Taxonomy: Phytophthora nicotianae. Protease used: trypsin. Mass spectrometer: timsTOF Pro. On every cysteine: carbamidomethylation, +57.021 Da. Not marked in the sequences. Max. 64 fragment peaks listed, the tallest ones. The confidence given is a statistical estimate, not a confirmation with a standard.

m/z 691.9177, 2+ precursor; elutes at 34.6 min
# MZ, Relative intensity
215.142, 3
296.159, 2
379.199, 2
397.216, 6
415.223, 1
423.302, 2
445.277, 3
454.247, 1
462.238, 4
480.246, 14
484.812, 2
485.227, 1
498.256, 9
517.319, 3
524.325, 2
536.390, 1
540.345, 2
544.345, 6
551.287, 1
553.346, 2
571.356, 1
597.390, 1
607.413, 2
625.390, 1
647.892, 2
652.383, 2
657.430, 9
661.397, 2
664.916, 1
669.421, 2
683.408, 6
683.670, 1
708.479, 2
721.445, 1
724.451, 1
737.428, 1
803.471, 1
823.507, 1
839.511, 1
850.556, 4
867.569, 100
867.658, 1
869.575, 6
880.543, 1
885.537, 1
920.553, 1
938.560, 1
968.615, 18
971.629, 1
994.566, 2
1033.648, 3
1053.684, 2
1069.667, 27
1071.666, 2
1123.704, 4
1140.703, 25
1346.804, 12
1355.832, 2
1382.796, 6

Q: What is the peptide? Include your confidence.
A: ELATTPLLVLANK
Probability correct: 0.99

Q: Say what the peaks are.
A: {"y(4)": 445.28, "y(5)": 544.35, "y(6)": 657.43, "y(8)": 867.57, "y(9)": 968.62, "y(9)++": 484.81, "y(10)": 1069.67, "y(11)": 1140.70, "b(4)": 415.22, "b(9)": 938.56, "b(3)-H2O": 296.16, "b(5)-H2O": 498.26, "b(9)-H2O": 920.55, "a(2)": 215.14, "p-NH3++": 683.41}

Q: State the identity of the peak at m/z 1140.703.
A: It is y(11) at m/z 1140.703: the last 11 residues (ATTPLLVLANK), charge 1+.

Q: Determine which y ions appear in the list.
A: y4, y5, y6, y8, y9, y10 and y11.

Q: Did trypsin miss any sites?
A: There are none.